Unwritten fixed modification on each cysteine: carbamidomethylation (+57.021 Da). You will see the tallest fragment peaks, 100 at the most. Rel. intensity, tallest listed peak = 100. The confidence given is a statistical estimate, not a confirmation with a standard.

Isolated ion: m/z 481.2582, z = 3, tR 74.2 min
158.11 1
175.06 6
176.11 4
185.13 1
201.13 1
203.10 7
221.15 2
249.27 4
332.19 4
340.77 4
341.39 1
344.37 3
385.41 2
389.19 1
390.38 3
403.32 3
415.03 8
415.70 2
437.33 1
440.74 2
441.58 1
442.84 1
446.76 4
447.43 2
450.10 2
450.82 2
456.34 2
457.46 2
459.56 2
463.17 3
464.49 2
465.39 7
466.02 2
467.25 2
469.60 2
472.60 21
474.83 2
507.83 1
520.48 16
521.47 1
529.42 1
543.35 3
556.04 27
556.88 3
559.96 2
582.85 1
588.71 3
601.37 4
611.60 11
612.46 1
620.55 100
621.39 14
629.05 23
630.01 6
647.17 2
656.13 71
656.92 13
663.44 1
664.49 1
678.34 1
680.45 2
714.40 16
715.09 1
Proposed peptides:
1. MAEAFLVHSAPIR - 99%
Modifications: none
Formula: C65H104N18O17S
Monoisotopic mass: 1440.7548 Da
Mass error: -1.4 ppm
Share of listed intensity explained: 56%
Measured neutral mass: 1440.753 Da
Order taken from the database: S9-A10, P11-R13
Interpreted peaks: 385.41 [y3], 543.35 [y5], 340.77 [y6^2], 390.38 [y7^2], 446.76 [y8^2], 556.04 [y10^2], 620.55 [y11^2], 656.13 [y12^2], 203.10 [b2], 403.32 [b4], 611.60 [y11-H2O^2], 520.48 [y9^2 or b10-H2O^2]

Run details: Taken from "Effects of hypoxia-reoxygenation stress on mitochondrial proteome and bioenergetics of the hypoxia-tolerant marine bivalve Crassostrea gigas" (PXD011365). Sample origin: Magallana gigas. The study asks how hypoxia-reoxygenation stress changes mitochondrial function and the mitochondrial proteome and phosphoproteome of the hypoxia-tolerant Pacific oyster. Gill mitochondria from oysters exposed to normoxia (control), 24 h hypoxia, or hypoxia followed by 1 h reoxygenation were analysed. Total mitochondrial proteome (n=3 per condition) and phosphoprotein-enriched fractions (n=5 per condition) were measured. Conditions of this sample: material: gill mitochondria; extract: phosphoprotein-enriched mitochondrial proteins. Digestion: trypsin. The spectra were recorded with CID fragmentation. Fragment tolerance: 0.5 m/z.